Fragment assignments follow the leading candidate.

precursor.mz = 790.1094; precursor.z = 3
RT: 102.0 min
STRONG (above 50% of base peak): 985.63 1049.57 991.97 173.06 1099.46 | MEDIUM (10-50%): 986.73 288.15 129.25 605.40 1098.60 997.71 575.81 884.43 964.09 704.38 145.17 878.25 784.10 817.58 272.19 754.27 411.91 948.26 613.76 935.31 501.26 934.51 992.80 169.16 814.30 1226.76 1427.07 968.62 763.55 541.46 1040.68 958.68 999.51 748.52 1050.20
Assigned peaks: b1 = 173.06; b2 = 272.19; y2 = 288.15; b5 = 501.26; y5 = 605.40; y11^2 = 613.76; y6 = 704.38; y14^2 = 763.55; parent-H2O^3 = 784.10; y15^2 = 814.30; y7 = 817.58; y16^2 = 878.25; y17^2 = 934.51; y9-NH3 = 968.62; y9 = 985.63; y9 iso1 = 986.73; y19^2 = 991.97; y20^2 = 1049.57; y10 or y21^2 = 1098.60; y11 = 1226.76
Candidate: [Carbamyl]-EVDGGLQTVSLKLPAIVTTDLR
Certainty: highly likely
Alternatives: none found
Modifications: carbamylation on the N-terminus
Molecular formula: C103H178N28O35
Mass error: +2.3 ppm
Share of listed intensity explained: 64%
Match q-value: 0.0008
Measured neutral mass: 2367.306 Da

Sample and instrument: Taxonomy: Methylorubrum extorquens PA1. Conditions of this sample: strain: PA1; material: bacterial cells. Cleavage enzyme: trypsin. MS/MS on Orbitrap Fusion, fragmentation by HCD. Low-resolution MS/MS; allow 0.5 m/z on fragment masses.